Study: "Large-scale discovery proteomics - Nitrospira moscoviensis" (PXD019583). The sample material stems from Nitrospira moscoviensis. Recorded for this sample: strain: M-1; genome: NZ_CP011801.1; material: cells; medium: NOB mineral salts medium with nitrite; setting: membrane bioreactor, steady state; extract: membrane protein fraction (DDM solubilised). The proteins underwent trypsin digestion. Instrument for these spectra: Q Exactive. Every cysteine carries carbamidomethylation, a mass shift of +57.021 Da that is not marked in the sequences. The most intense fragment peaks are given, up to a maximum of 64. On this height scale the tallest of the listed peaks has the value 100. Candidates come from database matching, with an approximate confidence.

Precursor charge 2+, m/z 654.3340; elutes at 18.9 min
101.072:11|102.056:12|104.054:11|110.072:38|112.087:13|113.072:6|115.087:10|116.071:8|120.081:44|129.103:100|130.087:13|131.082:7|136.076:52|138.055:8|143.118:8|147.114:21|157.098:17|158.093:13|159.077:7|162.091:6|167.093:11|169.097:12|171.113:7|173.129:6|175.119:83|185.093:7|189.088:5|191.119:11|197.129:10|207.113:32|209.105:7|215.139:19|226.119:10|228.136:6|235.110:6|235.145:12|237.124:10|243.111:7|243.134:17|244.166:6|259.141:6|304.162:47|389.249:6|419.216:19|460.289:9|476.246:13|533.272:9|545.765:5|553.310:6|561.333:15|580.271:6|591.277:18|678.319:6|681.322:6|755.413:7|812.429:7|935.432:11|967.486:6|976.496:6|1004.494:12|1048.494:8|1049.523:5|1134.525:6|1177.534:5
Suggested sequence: IELDRTFEER, probability 99%
Modified residues: none
Monoisotopic mass: 1306.6517 Da
Bond coverage: 6 of 9
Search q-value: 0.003
Order not shown by the fragments: I1-E2, L3-D4, F7-E8
Interpreted peaks: 102.06 immonium E, 112.09 immonium R-NH3, 120.08 immonium F, 158.09 y1-NH3, 175.12 y1, 215.14 a2, 243.13 b2, 304.16 y2, 419.22 y6^2, 533.27 y8^2, 580.27 y4, 681.32 y5, 935.43 y7-NH3